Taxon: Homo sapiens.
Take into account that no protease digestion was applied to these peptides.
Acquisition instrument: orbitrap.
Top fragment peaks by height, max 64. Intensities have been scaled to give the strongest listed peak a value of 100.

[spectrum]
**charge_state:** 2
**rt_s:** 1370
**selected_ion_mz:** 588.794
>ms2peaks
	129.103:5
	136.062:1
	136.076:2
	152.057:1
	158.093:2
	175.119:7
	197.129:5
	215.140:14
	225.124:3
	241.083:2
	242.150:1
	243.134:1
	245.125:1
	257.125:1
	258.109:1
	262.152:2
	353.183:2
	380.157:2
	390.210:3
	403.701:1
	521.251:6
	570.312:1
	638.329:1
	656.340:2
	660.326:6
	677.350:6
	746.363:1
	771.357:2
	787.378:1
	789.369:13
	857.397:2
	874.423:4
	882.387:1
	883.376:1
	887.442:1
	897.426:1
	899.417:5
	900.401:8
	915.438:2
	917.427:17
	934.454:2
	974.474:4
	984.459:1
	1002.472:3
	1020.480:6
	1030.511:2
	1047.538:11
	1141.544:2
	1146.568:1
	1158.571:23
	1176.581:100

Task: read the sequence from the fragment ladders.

Precursor (2+) at m/z 588.794: neutral mass 1175.573 Da.

With water plus a proton (19.018) as the starting point, the y ladder from the C-terminus reads:
y1 175.119: +156.101 = R
y2 262.152: +87.033 = S
y3 390.210: +128.058 = Q
y4 521.251: +131.041 = M
y5 677.350: +156.099 = R
y7 934.454: +257.104 = a gap consistent with A + W, or E + Q
y8 1047.538: +113.084 = L/I
The whole peptide (MH+) lies 129.04 above the last y ion, matching E

b ions, from the N-terminus, starting at a proton (1.007):
b2 243.134: +242.127 = a gap consistent with E + L/I, or K + N
b? 656.340: +413.206 = a stretch of undetermined residues
b? 787.378: +131.038 = M
b? 915.438: +128.060 = Q
b? 1002.472: +87.034 = S
Last b -> MH+ - H2O (whole peptide): 156.10 = R

Putting the steps together: EL(257.104 Da)RMQSR. This is not a full sequence. L stands for leucine or isoleucine, which have the same mass.

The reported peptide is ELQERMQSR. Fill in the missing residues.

257.104 Da is QE, whose residues add up to 257.101.
Whole peptide: calculated 1175.572 Da, measured 1175.573.

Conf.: 99%
Peak labels: 175.12: y1, 262.15: y2, 390.21: y3, 521.25: y4, 677.35: y5, 403.70: y6++, 934.45: y7, 1047.54: y8, 243.13: b2, 656.34: b5, 787.38: b6, 915.44: b7, 1002.47: b8, 158.09: y1-NH3, 245.13: y2-NH3, 660.33: y5-NH3, 789.37: y6-NH3, 917.43: y7-NH3, 1030.51: y8-NH3, 225.12: b2-H2O, 353.18: b3-H2O, 638.33: b5-H2O, 897.43: b7-H2O, 984.46: b8-H2O, 215.14: a2, 887.44: a7, 974.47: a8, 1176.58: prec